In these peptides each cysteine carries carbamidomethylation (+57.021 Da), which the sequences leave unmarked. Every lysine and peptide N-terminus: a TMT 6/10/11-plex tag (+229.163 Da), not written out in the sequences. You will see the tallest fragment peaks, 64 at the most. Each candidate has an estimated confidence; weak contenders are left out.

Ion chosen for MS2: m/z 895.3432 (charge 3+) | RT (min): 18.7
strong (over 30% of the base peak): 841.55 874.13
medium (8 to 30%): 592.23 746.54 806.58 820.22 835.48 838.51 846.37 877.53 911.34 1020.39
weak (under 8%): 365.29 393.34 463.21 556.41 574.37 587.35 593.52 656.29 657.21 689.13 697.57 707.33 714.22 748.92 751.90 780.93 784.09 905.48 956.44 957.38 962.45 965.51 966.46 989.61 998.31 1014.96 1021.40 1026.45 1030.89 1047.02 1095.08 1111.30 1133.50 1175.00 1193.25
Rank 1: YYM(+15.99)SDDISRDS(+79.97)DGM(+15.99)DEQCR
Reliability: probable, 90%
Not ruled out: YYM(+15.99)SDDIS(+79.97)RDSDGM(+15.99)DEQCR (outside chance, 10%)
The peaks do not settle the modification site.
Modifications: oxidation on M3, phosphorylation on S11 and oxidation on M14 | Formula: C100[13C]4H160N28[15N]O46PS3 | Cleavages seen: 7 of 18 | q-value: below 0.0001 | Source protein: Transcriptional regulator ATRX (ATRX, P46100) | Residues: 203-221 | Organism: Homo sapiens | Observed mass: 2683.008 Da
Labelled peaks for the leading candidate: 463.21 [y3], 592.23 [y4], 746.54 [b10^2+], 780.93 [b11-H3PO4^2+], 784.09 [y13-H3PO4^2+], 838.51 [b12-H3PO4^2+], 841.55 [y14-H3PO4^2+], 905.48 [b5], 911.34 [y7], 998.31 [b15-H3PO4^2+], 1020.39 [b6], 1021.40 [b6 isotope], 1026.45 [y8], 1047.02 [b15^2+], 1193.25 [y9]

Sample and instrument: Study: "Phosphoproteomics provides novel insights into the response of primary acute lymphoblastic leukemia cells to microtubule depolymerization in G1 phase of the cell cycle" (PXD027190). Species of origin: Homo sapiens. The sample: strain: ALL-5 primary acute lymphoblastic leukemia cells; material: cells (G1 phase, elutriated); health: acute lymphoblastic leukemia; medium: Iscove's Modified Dulbecco's Medium with supplements; extract: phosphopeptide enriched (TiO2 and Fe-NTA). The protein sample was treated with trypsin for digestion. The experiment used Orbitrap Fusion Lumos as its mass spectrometer. Fragment tolerance: 0.5 m/z.